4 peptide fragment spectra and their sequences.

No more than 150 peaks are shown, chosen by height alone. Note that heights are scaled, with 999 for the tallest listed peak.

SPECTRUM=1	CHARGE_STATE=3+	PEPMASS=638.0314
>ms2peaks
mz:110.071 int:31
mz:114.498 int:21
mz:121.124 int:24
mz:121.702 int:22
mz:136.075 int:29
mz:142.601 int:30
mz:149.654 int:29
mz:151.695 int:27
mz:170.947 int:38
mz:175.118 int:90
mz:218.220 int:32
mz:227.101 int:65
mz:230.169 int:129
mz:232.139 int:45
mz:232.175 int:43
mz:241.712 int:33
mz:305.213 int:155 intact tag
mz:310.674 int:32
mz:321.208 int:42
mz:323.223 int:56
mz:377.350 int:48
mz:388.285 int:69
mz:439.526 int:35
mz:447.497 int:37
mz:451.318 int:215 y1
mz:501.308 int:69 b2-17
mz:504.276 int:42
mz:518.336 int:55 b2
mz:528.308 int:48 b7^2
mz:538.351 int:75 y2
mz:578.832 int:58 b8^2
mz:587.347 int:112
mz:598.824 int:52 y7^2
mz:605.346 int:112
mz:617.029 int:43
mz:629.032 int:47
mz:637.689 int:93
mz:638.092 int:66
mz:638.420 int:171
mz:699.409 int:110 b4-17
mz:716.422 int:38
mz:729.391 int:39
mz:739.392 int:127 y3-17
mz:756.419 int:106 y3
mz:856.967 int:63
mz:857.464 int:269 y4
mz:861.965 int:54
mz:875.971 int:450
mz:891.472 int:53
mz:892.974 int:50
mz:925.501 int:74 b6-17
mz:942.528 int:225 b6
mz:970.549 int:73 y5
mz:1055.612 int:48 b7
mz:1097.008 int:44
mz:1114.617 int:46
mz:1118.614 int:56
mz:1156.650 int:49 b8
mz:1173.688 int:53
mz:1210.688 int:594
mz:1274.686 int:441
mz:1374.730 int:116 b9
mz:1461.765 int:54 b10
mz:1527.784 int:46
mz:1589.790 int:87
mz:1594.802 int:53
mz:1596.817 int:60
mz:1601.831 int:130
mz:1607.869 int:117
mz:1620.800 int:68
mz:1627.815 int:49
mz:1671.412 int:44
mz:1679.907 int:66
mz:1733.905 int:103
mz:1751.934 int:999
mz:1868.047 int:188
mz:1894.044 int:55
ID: [+304.2071]-GRPTPEITW[+31.9898]SK[+304.2071]
Confidence: fairly confident, 90%
Other candidates: none close

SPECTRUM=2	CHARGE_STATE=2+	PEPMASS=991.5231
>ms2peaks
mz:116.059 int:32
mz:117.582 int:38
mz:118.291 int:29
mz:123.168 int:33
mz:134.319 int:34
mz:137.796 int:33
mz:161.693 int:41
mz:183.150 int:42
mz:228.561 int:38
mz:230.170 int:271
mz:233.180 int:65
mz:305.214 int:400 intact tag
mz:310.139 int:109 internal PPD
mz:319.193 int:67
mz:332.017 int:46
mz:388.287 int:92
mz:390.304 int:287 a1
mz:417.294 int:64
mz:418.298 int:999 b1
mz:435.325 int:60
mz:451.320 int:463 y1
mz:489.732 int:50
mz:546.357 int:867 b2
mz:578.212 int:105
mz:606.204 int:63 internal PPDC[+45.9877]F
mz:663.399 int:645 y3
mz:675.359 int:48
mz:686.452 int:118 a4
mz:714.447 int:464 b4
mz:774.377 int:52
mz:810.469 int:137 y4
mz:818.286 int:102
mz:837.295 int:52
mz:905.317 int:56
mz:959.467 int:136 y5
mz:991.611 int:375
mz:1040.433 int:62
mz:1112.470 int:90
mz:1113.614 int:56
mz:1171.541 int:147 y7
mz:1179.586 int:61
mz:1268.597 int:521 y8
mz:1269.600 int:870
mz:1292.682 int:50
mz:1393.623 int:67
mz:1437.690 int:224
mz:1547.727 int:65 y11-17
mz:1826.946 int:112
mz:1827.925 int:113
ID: [+304.2071]-IQPAPPDC[+45.9877]FPDK[+304.2071]
Confidence: fairly confident, 90%
Other candidates: none close

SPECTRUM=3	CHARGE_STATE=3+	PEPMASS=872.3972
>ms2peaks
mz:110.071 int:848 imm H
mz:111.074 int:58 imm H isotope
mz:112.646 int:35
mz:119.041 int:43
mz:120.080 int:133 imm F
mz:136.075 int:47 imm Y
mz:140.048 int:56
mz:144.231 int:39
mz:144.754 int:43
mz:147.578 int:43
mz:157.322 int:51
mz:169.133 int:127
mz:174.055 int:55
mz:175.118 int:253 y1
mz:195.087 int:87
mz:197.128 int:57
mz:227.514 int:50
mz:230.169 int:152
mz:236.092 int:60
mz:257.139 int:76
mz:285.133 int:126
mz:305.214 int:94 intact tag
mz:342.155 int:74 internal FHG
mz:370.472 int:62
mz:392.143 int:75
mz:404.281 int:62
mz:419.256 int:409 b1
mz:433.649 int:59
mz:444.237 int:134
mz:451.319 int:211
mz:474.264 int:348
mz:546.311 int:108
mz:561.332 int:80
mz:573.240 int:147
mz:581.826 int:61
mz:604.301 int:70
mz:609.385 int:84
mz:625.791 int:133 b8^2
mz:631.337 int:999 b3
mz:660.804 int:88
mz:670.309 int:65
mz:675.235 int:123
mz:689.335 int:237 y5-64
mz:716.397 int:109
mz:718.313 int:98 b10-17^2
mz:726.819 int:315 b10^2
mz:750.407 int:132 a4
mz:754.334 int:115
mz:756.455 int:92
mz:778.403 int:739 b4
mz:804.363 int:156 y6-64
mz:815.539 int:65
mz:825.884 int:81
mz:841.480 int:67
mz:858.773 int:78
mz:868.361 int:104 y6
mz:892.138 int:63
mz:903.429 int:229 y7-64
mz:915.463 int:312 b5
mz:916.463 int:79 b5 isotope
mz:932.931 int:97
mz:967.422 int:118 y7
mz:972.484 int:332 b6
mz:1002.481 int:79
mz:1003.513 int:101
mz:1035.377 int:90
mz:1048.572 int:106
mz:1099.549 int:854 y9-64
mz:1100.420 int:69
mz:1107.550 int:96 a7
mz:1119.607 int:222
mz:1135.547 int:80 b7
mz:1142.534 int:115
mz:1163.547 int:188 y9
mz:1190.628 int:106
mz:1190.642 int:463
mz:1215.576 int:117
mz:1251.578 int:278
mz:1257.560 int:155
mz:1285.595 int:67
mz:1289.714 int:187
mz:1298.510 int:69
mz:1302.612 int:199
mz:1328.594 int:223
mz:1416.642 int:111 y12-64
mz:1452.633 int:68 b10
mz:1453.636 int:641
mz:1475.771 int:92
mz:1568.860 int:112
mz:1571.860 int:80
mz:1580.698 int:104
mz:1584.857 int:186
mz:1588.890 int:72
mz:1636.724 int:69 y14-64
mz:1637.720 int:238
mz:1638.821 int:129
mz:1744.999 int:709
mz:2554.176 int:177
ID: [+304.2071]-NPDFHGYDSDPVVDVW[+31.9898]NM[+15.9949]R
Confidence: fairly confident, 85%
Other candidates: none close

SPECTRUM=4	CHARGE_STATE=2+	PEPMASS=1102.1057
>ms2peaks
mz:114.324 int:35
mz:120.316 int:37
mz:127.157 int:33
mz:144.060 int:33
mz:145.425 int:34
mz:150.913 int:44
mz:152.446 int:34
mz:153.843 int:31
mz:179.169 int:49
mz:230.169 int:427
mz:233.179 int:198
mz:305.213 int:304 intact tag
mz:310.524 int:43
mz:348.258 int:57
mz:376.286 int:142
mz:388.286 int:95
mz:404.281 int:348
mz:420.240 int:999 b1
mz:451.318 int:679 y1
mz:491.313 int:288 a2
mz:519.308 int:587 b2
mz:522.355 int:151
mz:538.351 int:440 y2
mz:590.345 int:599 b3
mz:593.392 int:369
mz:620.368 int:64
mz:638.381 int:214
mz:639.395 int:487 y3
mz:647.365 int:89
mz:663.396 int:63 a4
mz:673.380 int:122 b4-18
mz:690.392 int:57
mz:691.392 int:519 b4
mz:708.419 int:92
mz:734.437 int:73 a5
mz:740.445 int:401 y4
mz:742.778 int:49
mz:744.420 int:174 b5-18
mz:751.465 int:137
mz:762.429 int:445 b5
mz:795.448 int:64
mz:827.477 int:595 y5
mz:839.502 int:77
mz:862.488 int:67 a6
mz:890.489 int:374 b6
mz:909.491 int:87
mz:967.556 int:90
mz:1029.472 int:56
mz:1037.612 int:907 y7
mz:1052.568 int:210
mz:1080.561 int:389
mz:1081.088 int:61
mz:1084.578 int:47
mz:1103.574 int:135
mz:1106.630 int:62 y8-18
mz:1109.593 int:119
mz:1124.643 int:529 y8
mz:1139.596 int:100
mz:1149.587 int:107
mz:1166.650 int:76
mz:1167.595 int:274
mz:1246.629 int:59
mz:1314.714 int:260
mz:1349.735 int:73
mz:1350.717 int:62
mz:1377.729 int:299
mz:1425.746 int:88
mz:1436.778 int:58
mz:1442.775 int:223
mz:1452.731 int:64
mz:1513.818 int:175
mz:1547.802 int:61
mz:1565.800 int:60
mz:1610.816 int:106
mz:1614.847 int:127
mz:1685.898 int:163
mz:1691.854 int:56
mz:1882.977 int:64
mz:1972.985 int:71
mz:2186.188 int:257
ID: [+304.2071]-DVATAQWSPLSTTSK[+304.2071] via the M+3 peak
Confidence: fairly confident, 90%
Other candidates: none close

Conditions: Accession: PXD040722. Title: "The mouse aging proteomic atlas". In terms of species, the sample is from Mus musculus. Protein digestion was performed with trypsin. The mass spectrometer used for acquisition was Orbitrap Fusion Lumos.